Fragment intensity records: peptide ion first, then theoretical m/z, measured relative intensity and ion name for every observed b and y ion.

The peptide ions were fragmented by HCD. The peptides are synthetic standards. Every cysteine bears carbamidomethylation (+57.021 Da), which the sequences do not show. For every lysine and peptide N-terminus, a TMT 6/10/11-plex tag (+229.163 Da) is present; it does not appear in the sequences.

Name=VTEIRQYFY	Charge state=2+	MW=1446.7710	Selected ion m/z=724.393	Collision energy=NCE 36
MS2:
mz 182.081 abund 100 y1
mz 329.150 abund 200 y2
mz 329.239 abund 370 b1
mz 414.761 abund 400 b5^2+
mz 430.286 abund 210 b2
mz 478.790 abund 140 b6^2+
mz 559.329 abund 1000 b3
mz 560.322 abund 320 b7^2+
mz 633.856 abund 200 b8^2+
mz 672.413 abund 450 b4
mz 776.373 abund 90 y5
mz 828.514 abund 170 b5
mz 889.457 abund 870 y6
mz 1018.499 abund 120 y7
mz 1119.547 abund 720 y8
$$$$

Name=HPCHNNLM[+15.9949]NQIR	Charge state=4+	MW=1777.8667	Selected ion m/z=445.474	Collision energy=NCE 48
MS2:
mz 175.119 abund 551 y1
mz 184.118 abund 202 b1^2+
mz 254.462 abund 11 b4^3+
mz 288.203 abund 180 y2
mz 292.476 abund 22 b5^3+
mz 312.660 abund 34 b3^2+
mz 330.491 abund 22 b6^3+
mz 367.229 abund 1000 b1
mz 368.185 abund 34 b7^3+
mz 381.189 abund 124 b4^2+
mz 416.262 abund 101 y3
mz 417.197 abund 11 b8^3+
mz 438.211 abund 247 b5^2+
mz 464.282 abund 67 b2
mz 495.232 abund 101 b6^2+
mz 530.305 abund 169 y4
mz 624.313 abund 315 b3
mz 761.371 abund 22 b4
$$$$

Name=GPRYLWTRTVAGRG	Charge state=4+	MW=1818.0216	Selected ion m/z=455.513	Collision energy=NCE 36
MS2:
mz 270.676 abund 300 b3^2+
mz 287.192 abund 320 b1
mz 289.162 abund 170 y3
mz 352.208 abund 80 b4^2+
mz 358.712 abund 60 y7^2+
mz 360.199 abund 800 y4
mz 408.750 abund 230 b5^2+
mz 409.236 abund 320 y8^2+
mz 420.579 abund 210 b8^3+
mz 454.261 abund 50 b9^3+
mz 459.267 abund 410 y5
mz 479.269 abund 40 y12^3+
mz 501.790 abund 250 b6^2+
mz 502.275 abund 1000 y9^2+
mz 510.963 abund 40 b11^3+
mz 511.620 abund 80 y13^3+
mz 529.970 abund 210 b12^3+
mz 552.314 abund 200 b7^2+
mz 558.817 abund 500 y10^2+
mz 560.315 abund 450 y6
mz 640.349 abund 450 y11^2+
$$$$

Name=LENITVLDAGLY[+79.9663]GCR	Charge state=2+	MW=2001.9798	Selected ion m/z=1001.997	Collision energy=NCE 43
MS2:
mz 175.119 abund 630 y1
mz 335.150 abund 70 y2
mz 343.254 abund 800 b1
mz 472.297 abund 790 b2
mz 586.340 abund 990 b3
mz 635.201 abund 120 y4
mz 699.424 abund 450 b4
mz 800.472 abund 580 b5
mz 805.306 abund 170 y6
mz 876.343 abund 1000 y7
mz 899.540 abund 240 b6
mz 991.370 abund 130 y8
mz 1012.624 abund 130 b7
mz 1104.454 abund 150 y9
mz 1127.651 abund 220 b8
$$$$